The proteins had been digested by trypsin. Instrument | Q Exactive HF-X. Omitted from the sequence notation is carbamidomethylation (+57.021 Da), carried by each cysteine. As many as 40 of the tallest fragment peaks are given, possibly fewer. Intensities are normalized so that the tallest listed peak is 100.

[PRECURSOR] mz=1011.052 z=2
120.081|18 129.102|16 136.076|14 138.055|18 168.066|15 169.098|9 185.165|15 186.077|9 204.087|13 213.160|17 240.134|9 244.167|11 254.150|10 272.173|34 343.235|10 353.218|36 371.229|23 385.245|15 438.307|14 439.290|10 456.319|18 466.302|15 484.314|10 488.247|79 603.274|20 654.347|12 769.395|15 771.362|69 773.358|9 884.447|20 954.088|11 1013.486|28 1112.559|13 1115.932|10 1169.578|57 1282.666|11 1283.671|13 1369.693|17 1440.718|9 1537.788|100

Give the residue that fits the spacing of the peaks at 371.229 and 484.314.
Gap 113.085: leucine or isoleucine (L/I), residue mass 113.084.

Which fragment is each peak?
1537.79: y15 | 488.25: y4 | 771.36: y7 | 1169.58: y11 | 353.22: b4-H2O | 272.17: y2 | 1013.49: y9 | 371.23: b4 | 603.27: y5 | 884.45: y8 | 456.32: a5 | 1369.69: y13 | 213.16: b2 | 466.30: b5-H2O | 769.40: y15²⁺ | 185.17: a2 | 1112.56: y10 | 1283.67: y12 iso1 | 1282.67: y12 | 484.31: b5 | 343.24: a4 | 169.10: int. PA

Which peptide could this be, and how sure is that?
LVGTLPASLGVEIPAN(+0.98)SEPR - 0.99

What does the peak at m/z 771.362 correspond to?
The ion y7 gives the peak at m/z 771.362; it corresponds to the last 7 residues (PANSEPR), charge 1+.

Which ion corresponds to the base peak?
At m/z 1537.788: y15, corresponding to the last 15 residues (PASLGVEIPANSEPR), charge 1+.